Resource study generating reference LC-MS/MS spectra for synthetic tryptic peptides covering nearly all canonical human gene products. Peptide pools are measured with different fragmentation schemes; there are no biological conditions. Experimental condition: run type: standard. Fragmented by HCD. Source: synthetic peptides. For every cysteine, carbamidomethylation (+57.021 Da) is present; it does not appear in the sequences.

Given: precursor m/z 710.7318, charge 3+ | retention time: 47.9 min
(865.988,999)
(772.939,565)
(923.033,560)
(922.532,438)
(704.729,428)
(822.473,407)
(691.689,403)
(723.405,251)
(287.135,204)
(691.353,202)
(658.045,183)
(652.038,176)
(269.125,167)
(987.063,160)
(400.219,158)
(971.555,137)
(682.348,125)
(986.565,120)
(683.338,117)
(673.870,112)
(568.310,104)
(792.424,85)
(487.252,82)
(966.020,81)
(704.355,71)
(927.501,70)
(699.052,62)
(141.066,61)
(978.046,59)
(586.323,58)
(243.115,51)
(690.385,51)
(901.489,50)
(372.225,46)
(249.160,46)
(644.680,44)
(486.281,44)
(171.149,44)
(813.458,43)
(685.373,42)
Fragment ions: 141.066 (b2-H2O), 269.125 (b3-H2O), 287.135 (b3), 372.225 (a4), 400.219 (b4), 486.281 (y9++), 487.252 (b5), 568.310 (b6-H2O), 586.323 (b6), 658.045 (y18+++), 673.870 (y12++), 704.729 (precursor-H2O+++), 723.405 (y13++), 772.939 (y14++), 822.473 (y15++), 865.988 (y16++), 922.532 (y17++), 923.033 (y17++ isotope), 971.555 (y9), 978.046 (y18-NH3++), 986.565 (y18++), 987.063 (y18++ isotope)
Peptide candidates:
1) GTQLSVVVDFLPTTAQPTKK [90%]
Calculated mass: 2129.1732 Da; Neutral mass: 2129.174 Da; Order taken from the database: G1-T2, D9-L11, P12-K20